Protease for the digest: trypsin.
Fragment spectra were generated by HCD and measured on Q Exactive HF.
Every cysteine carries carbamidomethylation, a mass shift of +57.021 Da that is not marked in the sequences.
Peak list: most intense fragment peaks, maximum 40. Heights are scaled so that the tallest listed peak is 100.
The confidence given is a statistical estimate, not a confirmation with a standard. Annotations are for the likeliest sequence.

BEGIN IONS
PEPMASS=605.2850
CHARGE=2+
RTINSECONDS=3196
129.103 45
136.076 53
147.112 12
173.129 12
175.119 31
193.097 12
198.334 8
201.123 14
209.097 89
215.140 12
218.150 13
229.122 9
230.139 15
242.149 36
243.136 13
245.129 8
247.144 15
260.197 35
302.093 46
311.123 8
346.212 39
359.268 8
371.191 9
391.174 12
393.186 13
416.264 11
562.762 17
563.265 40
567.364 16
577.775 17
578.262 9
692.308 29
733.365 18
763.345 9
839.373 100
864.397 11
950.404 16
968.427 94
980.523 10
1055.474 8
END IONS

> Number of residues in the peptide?
11 residues long.

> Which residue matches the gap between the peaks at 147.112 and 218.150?
The observed gap, 71.038, agrees with the residue mass of alanine (A), 71.037.

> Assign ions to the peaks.
y1	147.112
y2	218.150
y5	563.265
y6	692.308
y7	839.373
y8	968.427
b3	242.149
b4	371.191
y1-H2O	129.103
y2-NH3	201.123
y8-H2O	950.404

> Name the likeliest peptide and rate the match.
GAIEFEDTEAK, secure